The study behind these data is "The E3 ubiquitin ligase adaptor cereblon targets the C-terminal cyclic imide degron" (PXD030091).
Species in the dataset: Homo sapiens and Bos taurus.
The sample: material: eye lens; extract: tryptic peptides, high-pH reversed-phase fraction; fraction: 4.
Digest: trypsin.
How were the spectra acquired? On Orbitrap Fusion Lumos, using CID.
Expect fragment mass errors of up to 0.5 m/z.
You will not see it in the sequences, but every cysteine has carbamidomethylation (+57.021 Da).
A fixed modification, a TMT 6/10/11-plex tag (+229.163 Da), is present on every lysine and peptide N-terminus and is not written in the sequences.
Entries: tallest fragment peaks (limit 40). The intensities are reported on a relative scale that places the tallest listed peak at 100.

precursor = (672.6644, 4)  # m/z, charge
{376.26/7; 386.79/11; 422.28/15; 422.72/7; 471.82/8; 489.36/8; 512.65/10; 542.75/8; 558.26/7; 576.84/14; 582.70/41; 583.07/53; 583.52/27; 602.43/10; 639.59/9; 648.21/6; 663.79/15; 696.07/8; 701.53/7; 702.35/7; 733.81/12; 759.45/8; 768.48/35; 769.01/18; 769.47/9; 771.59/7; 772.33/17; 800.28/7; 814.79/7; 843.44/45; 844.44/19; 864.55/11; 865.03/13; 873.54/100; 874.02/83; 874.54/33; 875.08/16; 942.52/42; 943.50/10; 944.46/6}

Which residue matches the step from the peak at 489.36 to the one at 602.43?
Difference 113.07, in line with leucine or isoleucine (L/I) (residue mass 113.08).

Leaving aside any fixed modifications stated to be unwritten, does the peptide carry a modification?
No, none to report.

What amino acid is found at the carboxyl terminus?
That is lysine (K).

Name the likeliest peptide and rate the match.
1) LQSDVAVPIPKDHQVLIK [firm]

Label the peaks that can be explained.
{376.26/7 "y1"; 386.79/11 "unassigned"; 422.28/15 "unassigned"; 422.72/7 "unassigned"; 471.82/8 "unassigned"; 489.36/8 "y2"; 512.65/10 "y9 3+"; 542.75/8 "unassigned"; 558.26/7 "b3"; 576.84/14 "b9 2+"; 582.70/41 "unassigned"; 583.07/53 "y11 3+"; 583.52/27 "unassigned"; 602.43/10 "y3"; 639.59/9 "y13 3+"; 648.21/6 "unassigned"; 663.79/15 "unassigned"; 696.07/8 "unassigned"; 701.53/7 "y4"; 702.35/7 "unassigned"; 733.81/12 "b16 3+ or y16-H2O 3+"; 759.45/8 "y9-H2O 2+"; 768.48/35 "y9 2+"; 769.01/18 "unassigned"; 769.47/9 "unassigned"; 771.59/7 "unassigned"; 772.33/17 "b5"; 800.28/7 "unassigned"; 814.79/7 "unassigned"; 843.44/45 "b6"; 844.44/19 "b6 13C"; 864.55/11 "y11-H2O 2+"; 865.03/13 "unassigned"; 873.54/100 "y11 2+"; 874.02/83 "unassigned"; 874.54/33 "unassigned"; 875.08/16 "unassigned"; 942.52/42 "b7"; 943.50/10 "b7 13C"; 944.46/6 "unassigned"}

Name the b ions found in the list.
b3, b5, b6, b7 and b9.

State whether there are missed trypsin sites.
Total missed: 1 (after K11).